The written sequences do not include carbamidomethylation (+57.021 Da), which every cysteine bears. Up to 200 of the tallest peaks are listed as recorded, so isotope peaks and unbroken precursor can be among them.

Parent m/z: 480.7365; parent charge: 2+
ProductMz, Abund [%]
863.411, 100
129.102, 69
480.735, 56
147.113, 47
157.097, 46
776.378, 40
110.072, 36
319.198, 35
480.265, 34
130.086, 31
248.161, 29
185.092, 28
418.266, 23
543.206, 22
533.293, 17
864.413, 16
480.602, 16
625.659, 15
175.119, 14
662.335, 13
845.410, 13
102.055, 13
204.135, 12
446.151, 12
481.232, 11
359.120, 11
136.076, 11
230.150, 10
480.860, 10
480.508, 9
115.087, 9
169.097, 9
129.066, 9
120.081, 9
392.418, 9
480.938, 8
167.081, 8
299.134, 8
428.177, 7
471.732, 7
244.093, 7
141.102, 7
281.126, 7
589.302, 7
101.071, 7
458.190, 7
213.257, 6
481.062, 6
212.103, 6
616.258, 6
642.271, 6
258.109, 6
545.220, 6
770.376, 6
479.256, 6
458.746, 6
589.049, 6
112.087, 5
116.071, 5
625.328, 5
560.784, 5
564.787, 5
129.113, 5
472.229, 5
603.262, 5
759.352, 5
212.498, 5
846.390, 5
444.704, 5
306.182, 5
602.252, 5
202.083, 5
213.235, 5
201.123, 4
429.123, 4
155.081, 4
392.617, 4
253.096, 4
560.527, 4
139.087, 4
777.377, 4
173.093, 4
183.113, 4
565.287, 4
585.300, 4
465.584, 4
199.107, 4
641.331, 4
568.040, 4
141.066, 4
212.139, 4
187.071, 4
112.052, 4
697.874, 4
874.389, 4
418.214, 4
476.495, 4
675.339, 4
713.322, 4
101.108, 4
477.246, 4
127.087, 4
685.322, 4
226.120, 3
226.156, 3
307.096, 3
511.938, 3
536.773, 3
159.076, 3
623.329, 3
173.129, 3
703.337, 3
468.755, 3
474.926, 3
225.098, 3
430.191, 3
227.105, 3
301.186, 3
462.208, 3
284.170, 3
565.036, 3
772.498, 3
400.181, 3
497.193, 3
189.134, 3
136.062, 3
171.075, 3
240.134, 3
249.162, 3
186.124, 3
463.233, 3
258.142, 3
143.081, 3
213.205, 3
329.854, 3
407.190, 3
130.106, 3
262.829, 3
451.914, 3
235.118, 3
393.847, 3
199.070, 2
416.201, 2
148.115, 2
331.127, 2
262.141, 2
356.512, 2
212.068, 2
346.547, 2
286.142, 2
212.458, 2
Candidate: PSNEDVATK
How sure: almost certain, 99%
Elemental formula: C39H65N11O17
Bonds covered: 8 of 8
Protein match: Nascent polypeptide-associated complex subunit alpha (EGD2, P38879)
Location: 92-100
Organism: Saccharomyces cerevisiae
Precursor neutral mass: 959.458 Da
Cleavage: one end was not made by the enzyme
Order not shown by the fragments: none
Matched peaks:
mz,ion
147.113,y1
248.161,y2
319.198,y3
418.266,y4
533.293,y5
662.335,y6
776.378,y7
863.411,y8
185.092,b2
299.134,b3
428.177,b4
543.206,b5
642.271,b6
129.102,y1-H2O
130.086,y1-NH3
230.150,y2-H2O
301.186,y3-H2O
201.123,y4-NH3 2+
258.142,y5-H2O 2+
759.352,y7-NH3
846.390,y8-NH3
167.081,b2-H2O
281.126,b3-H2O
157.097,a2
400.181,a4
471.732,parent-H2O 2+
480.735,parent 2+
155.081,int. AT-H2O
173.093,int. AT
202.083,int. SN
244.093,int. NE
286.142,int. DVA
331.127,int. SNE
359.120,int. NED
446.151,int. SNED
458.190,int. NEDV
101.108,immonium K
102.055,immonium E
130.106,y1-H2O isotope
148.115,y1 isotope
249.162,y2 isotope
472.229,parent-H2O 2+ isotope
777.377,y7 isotope
864.413,y8 isotope

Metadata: The sample material stems from Saccharomyces cerevisiae. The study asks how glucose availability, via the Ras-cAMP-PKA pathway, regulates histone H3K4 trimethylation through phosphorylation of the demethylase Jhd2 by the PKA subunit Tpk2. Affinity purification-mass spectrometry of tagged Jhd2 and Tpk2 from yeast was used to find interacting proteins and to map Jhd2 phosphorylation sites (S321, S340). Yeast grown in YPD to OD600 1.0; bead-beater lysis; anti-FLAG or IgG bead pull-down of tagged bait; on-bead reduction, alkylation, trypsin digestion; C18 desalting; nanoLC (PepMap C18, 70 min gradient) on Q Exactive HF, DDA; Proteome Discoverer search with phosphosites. Sample conditions: material: affinity-purified protein complexes from cell lysate; medium: YPD rich medium; time: grown to OD600 1.0; extract: anti-FLAG or IgG bead affinity purification, on-bead trypsin digest. Proteins were subjected to digestion with trypsin. Mass spectrometer Q Exactive HF, fragmentation HCD.